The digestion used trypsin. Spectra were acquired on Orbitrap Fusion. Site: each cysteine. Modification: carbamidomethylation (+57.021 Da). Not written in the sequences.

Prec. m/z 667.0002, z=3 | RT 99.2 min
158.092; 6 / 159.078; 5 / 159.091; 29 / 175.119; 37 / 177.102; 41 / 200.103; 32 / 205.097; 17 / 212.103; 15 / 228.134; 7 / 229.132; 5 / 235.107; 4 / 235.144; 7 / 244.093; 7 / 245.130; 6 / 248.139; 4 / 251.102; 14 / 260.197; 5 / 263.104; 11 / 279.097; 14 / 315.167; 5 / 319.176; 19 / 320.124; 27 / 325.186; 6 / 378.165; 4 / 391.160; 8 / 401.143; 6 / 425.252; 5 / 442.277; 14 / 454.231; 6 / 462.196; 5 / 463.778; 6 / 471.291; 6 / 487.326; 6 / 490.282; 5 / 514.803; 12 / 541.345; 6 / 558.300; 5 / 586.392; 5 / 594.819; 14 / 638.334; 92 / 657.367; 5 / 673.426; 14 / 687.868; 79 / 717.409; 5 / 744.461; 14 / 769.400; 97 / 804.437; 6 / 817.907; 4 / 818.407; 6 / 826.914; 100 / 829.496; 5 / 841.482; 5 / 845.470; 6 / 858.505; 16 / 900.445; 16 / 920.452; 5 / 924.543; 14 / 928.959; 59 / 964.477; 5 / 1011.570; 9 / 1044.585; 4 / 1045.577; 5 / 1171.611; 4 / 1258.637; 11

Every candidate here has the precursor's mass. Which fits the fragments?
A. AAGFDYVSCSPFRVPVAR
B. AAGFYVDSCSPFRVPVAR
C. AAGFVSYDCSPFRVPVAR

A = AAGFDYVSCSPFRVPVAR.

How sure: 99%
Annotation: 158.092 (y1-NH3) | 175.119 (y1) | 177.102 (GF-CO internal) | 200.103 (b3) | 205.097 (GF internal) | 229.132 (y2-NH3) | 235.107 (FD-CO internal) | 245.130 (PF internal) | 251.102 (DY-CO internal) | 263.104 (FD internal) | 279.097 (DY internal) | 320.124 (GFD internal) | 378.165 (DYV internal) | 391.160 (AGFD internal) | 425.252 (y4-NH3) | 442.277 (y4) | 462.196 (b5) | 471.291 (y8^2) | 514.803 (y9^2) | 541.345 (y5) | 594.819 (y10^2) | 638.334 (y11^2) | 687.868 (y12^2) | 769.400 (y13^2) | 817.907 (y14-H2O^2) | 818.407 (y14-NH3^2) | 826.914 (y14^2) | 900.445 (y15^2) | 920.452 (y16-NH3^2) | 924.543 (y8-NH3) | 928.959 (y16^2) | 964.477 (y17^2) | 1011.570 (y9-NH3) | 1171.611 (y10-NH3) | 1258.637 (y11-NH3)
Likely co-fragmented peptide: GTPNLENETWNASVQVIK (3+), giving 159.078 (b2) | 260.197 (y2) | 487.326 (y4) | 586.392 (y5) | 673.426 (y6) | 744.461 (y7) | 858.505 (y8) | 1044.585 (y9)